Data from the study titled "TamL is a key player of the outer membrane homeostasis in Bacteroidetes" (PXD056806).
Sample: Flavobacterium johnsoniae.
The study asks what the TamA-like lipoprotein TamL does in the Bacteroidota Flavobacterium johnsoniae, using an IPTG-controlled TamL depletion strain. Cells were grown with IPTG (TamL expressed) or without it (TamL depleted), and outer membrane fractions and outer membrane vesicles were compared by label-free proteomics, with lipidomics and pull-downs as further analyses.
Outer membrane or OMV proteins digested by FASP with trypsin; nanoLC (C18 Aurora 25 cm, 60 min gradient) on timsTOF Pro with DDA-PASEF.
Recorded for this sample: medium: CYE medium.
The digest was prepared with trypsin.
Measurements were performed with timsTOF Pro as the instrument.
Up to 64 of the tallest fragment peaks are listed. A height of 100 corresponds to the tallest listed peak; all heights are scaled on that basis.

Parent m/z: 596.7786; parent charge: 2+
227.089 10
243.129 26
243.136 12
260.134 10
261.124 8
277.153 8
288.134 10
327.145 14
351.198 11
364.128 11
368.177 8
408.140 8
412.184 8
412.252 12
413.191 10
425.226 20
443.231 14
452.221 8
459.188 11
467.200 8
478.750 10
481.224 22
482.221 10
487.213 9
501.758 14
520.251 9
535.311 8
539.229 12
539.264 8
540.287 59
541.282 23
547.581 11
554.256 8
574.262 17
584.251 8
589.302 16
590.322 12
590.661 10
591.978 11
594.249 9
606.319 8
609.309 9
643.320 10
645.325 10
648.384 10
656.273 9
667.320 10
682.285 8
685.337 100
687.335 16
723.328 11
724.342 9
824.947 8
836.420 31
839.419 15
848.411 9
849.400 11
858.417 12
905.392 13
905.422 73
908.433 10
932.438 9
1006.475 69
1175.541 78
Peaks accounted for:
y3+: 425.23
y5+: 685.34
y6+: 848.41
y7+: 905.42
y8+: 1006.48
b2+: 288.13
y2-NH3+: 277.15
b3-H2O+: 327.15
a2+: 260.13
int PYMF: 539.23
Peptide candidates: {"WTGYPYMFK": "almost certain, 99%"}
Mods: none
Formula: C60H77N11O13S
Precursor mass error: +0.3 ppm
Intensity explained: 31%
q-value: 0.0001
Neutral mass: 1191.543 Da
Stretches of unproven order: P5-Y6, M7-K9